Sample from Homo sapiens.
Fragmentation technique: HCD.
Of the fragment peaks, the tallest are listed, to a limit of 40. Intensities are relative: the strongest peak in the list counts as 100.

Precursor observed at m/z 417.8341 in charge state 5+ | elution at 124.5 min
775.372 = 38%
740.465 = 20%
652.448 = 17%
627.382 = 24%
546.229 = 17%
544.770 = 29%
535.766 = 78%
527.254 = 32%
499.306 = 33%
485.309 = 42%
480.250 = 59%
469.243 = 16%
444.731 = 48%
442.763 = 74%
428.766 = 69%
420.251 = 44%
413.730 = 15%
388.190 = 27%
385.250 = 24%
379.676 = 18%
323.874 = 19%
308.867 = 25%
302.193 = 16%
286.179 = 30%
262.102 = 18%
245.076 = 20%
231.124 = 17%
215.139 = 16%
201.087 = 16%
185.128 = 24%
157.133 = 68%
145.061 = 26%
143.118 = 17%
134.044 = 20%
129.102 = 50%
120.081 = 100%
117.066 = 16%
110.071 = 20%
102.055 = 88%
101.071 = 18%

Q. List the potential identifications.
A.
1. SGLKKQELLEALTKHFQD [99%]

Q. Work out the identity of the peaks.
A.
immonium Q: 101.071
immonium E: 102.055
immonium H: 110.071
a2: 117.066
immonium F: 120.081
y1: 134.044
b2: 145.061
int. AL-28: 157.133
int. AL: 185.128
int. EA: 201.087
int. LT: 215.139
y2-17: 245.076
y2: 262.102
y6-17^2: 379.676
y6^2: 388.190
b8^2: 442.763
y7^2: 444.731
y8^2: 480.250
b9^2: 499.306
y9-18^2: 535.766
y9^2: 544.770
y4: 546.229
y6: 775.372

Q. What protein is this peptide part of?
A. X-ray repair cross-complementing protein 6 (XRCC6, P12956), residues 592 to 609.

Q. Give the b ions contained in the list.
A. b2, b8 and b9.

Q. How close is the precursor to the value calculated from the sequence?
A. Against the calculated m/z of 417.8326, the error is +3.6 ppm.